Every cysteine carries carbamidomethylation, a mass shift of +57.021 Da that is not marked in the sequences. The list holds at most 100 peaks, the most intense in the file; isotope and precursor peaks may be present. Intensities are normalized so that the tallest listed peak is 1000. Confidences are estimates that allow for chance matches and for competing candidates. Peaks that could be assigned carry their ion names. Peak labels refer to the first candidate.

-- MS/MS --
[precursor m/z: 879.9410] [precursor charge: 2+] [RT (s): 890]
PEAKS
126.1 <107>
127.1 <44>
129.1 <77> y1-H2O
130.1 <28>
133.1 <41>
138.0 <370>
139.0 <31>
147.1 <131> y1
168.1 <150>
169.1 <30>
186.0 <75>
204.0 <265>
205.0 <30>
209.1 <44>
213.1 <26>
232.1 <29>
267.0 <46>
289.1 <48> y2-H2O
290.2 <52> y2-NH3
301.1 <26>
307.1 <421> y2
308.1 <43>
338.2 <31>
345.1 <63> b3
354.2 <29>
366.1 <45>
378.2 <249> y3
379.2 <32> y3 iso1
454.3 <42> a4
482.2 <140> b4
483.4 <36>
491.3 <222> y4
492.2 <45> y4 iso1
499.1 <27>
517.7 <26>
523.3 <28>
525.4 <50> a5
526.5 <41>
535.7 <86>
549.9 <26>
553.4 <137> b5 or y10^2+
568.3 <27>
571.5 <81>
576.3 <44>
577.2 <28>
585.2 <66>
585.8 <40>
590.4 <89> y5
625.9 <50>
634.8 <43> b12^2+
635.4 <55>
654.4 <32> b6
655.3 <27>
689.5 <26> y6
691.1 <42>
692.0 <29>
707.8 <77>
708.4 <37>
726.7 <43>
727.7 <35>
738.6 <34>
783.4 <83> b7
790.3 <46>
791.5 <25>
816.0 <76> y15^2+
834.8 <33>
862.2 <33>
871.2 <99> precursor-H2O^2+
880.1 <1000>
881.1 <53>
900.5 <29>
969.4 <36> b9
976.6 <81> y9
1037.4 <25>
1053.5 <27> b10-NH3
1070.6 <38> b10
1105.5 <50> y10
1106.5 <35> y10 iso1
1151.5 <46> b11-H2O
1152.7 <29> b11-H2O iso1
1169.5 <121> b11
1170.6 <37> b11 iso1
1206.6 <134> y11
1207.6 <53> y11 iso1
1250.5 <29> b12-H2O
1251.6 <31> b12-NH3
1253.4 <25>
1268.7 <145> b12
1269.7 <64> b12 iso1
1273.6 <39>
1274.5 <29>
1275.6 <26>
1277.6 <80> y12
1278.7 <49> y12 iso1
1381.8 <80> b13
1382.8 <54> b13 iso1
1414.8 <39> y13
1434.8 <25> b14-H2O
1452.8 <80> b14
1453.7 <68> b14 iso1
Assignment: KSEHATEGETVVLACK (confidence 99%)
Molecular formula: C73H123N21O27S | Bond coverage: 13 of 15 | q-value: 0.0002 | Source protein: Basigin (BSG, A0A0B8RT65) | Measured neutral mass: 1757.867 Da | Residues whose order the peaks leave open: S2-E3, G8-E9

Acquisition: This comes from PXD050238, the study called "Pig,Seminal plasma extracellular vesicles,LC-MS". Sample source (organism): Sus scrofa domesticus. Recorded for this sample: strain: Yorkshire; material: seminal plasma extracellular vesicles; extract: ultracentrifugation-isolated vesicles, urea lysis, FASP trypsin digest. The proteins underwent trypsin digestion. Acquired on Orbitrap Fusion with HCD. Expect fragment mass errors of up to 0.5 m/z.